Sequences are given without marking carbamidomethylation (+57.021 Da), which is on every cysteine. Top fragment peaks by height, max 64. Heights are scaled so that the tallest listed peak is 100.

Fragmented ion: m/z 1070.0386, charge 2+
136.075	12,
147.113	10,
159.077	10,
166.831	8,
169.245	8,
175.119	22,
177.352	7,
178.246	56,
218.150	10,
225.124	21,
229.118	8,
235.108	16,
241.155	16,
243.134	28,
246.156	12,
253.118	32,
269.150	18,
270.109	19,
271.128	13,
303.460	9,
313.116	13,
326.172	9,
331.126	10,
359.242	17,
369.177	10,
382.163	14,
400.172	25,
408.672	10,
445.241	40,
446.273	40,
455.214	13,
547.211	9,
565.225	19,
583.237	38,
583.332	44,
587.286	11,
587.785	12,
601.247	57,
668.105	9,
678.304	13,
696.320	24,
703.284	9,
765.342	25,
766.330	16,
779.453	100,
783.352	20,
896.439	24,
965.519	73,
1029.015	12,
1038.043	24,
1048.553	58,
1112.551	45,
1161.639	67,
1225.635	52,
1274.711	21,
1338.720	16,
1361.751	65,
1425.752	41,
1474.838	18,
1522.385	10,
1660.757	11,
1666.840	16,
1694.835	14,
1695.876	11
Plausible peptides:
- [Acetyl]-EVENSLSLLM[Oxidation]GEPVHSIAR - 0.65
- another sequence or form - 0.35
Measured neutral mass: 2138.063 Da
Fragment matches: y1 at 175.119, internal VE at 229.118, a2 at 243.134, y2 at 246.156, b2-18 at 253.118, b2 at 271.128, internal ENS-18 at 313.116, internal EPV at 326.172, internal ENS at 331.126, y3 at 359.242, b3-18 at 382.163, b3 at 400.172, y4 at 446.273, b5-18 at 583.237, y5 at 583.332, b5 at 601.247, b6-18 at 696.320, y7 at 779.453, b7-18 at 783.352, b8-18 at 896.439, y9 at 965.519, precursor-64(2+) at 1038.043, y10-64 at 1048.553, y10 at 1112.551, y11-64 at 1161.639, y11 at 1225.635, y12 at 1338.720, y13-64 at 1361.751, y13 at 1425.752, y14-64 at 1474.838

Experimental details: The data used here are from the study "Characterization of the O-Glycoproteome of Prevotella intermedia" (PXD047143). Sample origin: Prevotella intermedia ATCC 25611 = DSM 20706. Digestion: trypsin. Data were collected on Orbitrap Fusion Lumos.